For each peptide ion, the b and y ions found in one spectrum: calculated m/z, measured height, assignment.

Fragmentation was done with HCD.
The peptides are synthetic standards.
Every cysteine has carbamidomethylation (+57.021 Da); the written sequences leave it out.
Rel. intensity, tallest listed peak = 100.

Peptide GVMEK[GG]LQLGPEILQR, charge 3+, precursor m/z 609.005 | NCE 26
157.10 27 b2
175.12 10 y1
288.14 8 b3
303.18 9 y2
330.16 14 b5^2
378.22 83 y6^2
406.73 34 y7^2
416.26 29 y3
450.73 12 b7^2
463.28 17 y8^2
507.28 9 b8^2
527.31 10 y9^2
529.35 24 y4
535.79 6 b9^2
658.39 14 y5
704.92 50 y11^2
755.44 100 y6
769.44 51 y12^2
772.40 18 b6
812.46 93 y7
834.96 87 y13^2
900.46 24 b7
925.55 41 y8
1013.54 21 b8
1053.61 12 y9
1070.57 21 b9

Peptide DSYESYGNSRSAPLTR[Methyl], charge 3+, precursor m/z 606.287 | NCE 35
189.13 11 y1
203.07 6 b2
290.18 1 y2
366.13 2 b3
451.26 3 y8^2
500.32 8 y4
508.29 2 y9^2
536.80 23 y10^2
571.36 3 y5
618.33 25 y11^2
658.39 8 y6
661.84 100 y12^2
726.37 75 y13^2
807.90 27 y14^2
851.41 1 y15^2

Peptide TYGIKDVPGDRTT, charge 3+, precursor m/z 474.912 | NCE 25
265.12 19 b2
322.14 3 b3
323.66 100 y6^2
339.68 2 b6^2
377.21 2 y3
389.21 2 b7^2
435.22 2 b4
492.24 3 y4
494.76 11 y9^2
549.26 23 y5
551.30 2 y10^2
579.81 92 y11^2
646.32 43 y6
661.34 13 y12^2
678.35 8 b6
745.38 2 y7
777.41 16 b7
860.41 4 y8

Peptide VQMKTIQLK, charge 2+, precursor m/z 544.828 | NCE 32
147.11 30 y1
228.13 93 b2
260.20 23 y2
359.17 6 b3
365.74 3 y6^2
388.26 17 y3
415.23 3 b7^2
431.26 11 y7^2
495.29 23 y8^2
501.34 13 y4
588.32 6 b5
602.39 47 y5
701.40 6 b6
730.48 40 y6
829.46 9 b7
861.52 100 y7
942.54 3 b8
989.58 5 y8

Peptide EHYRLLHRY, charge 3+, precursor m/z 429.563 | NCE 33
182.08 3 y1
238.12 5 y3^2
267.11 11 b2
293.64 1 b4^2
338.18 6 y2
350.18 1 b5^2
351.21 1 y5^2
429.26 61 y6^2
430.17 4 b3
475.24 31 y3
510.79 100 y7^2
553.30 8 b8^2
579.32 13 y8^2
588.33 11 y4
701.41 10 y5

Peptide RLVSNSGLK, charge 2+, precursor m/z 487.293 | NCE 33
147.11 78 y1
260.20 17 y2
270.19 2 b2
317.22 6 y3
329.19 5 b6^2
369.26 9 b3
404.25 5 y4
456.29 8 b4
570.34 16 b5
605.33 7 y6
657.37 7 b6
704.39 3 y7
714.39 100 b7
817.48 3 y8
827.47 50 b8

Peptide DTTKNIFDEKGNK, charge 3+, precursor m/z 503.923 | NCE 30
147.11 24 y1
217.08 41 b2
261.16 20 y2
288.16 7 y5^2
318.13 4 b3
318.18 66 y3
345.67 2 y6^2
446.22 12 b4
475.75 4 y8^2
532.77 4 y9^2
575.31 7 y5
596.82 29 y10^2
647.34 100 y11^2
690.34 16 y6
697.87 12 y12^2
837.41 7 y7
1064.54 32 y9

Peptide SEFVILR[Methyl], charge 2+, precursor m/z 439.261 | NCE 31
189.13 21 y1
217.08 58 b2
302.22 14 y2
364.15 10 b3
415.30 60 y3
463.22 1 b4
514.37 53 y4
661.44 100 y5
790.48 2 y6

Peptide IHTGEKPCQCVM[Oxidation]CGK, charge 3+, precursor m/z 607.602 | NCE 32
147.11 6 y1
204.13 9 y2
251.15 100 b2
352.20 10 b3
364.16 14 y3
511.20 10 y4
538.26 1 b5
578.22 12 y9^2
606.27 2 b10^2
610.27 11 y5
642.27 9 y10^2
706.79 3 y11^2
735.30 21 y12^2
770.30 8 y6
785.83 90 y13^2
837.85 1 b14^2
854.36 4 y14^2
898.36 3 y7
1058.39 3 y8
1155.44 33 y9